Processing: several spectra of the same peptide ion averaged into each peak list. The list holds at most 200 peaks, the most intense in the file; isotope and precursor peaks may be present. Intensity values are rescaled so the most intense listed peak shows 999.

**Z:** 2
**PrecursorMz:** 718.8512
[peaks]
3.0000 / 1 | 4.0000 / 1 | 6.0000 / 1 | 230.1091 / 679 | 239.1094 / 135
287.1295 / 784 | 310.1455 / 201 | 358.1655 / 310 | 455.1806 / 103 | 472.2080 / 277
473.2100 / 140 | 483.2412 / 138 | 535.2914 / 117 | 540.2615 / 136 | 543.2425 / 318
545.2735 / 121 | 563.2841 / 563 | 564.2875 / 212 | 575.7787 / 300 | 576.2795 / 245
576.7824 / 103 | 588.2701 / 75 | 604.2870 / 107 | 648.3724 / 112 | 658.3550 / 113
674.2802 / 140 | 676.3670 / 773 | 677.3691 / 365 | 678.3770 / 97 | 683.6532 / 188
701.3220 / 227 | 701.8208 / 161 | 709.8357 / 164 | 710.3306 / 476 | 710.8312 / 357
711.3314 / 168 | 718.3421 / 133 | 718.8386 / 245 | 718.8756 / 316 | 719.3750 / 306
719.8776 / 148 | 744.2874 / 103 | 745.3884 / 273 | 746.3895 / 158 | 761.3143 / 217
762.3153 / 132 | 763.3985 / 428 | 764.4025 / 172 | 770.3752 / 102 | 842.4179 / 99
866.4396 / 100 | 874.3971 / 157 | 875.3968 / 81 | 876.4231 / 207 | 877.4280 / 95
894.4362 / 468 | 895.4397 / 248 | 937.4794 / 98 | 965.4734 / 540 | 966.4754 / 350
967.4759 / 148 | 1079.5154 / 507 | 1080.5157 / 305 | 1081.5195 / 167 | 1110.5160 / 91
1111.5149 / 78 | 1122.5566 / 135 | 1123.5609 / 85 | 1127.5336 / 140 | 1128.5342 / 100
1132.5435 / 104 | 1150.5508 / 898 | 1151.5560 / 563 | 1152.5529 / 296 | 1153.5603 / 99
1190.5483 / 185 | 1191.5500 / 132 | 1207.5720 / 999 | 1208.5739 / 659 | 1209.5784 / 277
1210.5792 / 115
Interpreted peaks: 1207.5720 b_13, 1150.5508 b_12, 287.1295 y_3, 676.3670 b_7, 230.1091 y_2, 1208.5739 b_13 iso1, 563.2841 b_6, 1151.5560 b_12 iso1, 965.4734 b_10, 1079.5154 b_11, 710.3306 parent-NH3^2+, 894.4362 b_9, 763.3985 b_8, 677.3691 b_7 iso1, 710.8312 parent-NH3^2+ iso1, 966.4754 b_10 iso1, 543.2425 y_6, 358.1655 y_4, 1080.5157 b_11 iso1, 575.7787 b_12^2+, 1152.5529 b_12 iso2, 1209.5784 b_13 iso2, 472.2080 y_5, 745.3884 b_8-H2O, 895.4397 b_9 iso1, 576.2795 b_12^2+ iso1, 718.8386 parent^2+, 761.3143 y_8, 564.2875 b_6 iso1, 876.4231 b_9-H2O, 310.1455 b_3, 1190.5483 b_13-NH3, 764.4025 b_8 iso1, 711.3314 parent-NH3^2+ iso2, 1081.5195 b_11 iso2, 709.8357 parent-H2O^2+, 746.3895 b_8-H2O iso1, 874.3971 y_9, 967.4759 b_10 iso2, 473.2100 y_5 iso1, 674.2802 y_7, 1127.5336 y_12, 483.2412 b_10^2+, 540.2615 b_11^2+, 1122.5566 a_12, 239.1094 b_2, 1191.5500 b_13-NH3 iso1, 762.3153 y_8 iso1, 545.2735 b_6-H2O, 535.2914 a_6, 1210.5792 b_13 iso3, 658.3550 b_7-H2O, 648.3724 a_7, 604.2870 b_13^2+, 1132.5435 b_12-H2O, 455.1806 y_5-NH3, 576.7824 b_12^2+ iso2, 744.2874 y_8-NH3, 1128.5342 y_12 iso1, 866.4396 a_9, 1153.5603 b_12 iso3, 937.4794 a_10, 678.3770 b_7 iso2, 877.4280 b_9-H2O iso1, 1110.5160 y_12-NH3, 1123.5609 a_12 iso1, 875.3968 y_9 iso1, 1111.5149 y_12-NH3 iso1
Assignment: HTAPGVLSMANAGPN (99%)
Modifications: none
Calculated monoisotopic mass: 1435.6878 Da
Share of listed intensity explained: 91%
Cleavages seen: 10 of 14

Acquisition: Taxonomy: Zea mays. Peptide fragmentation: CID.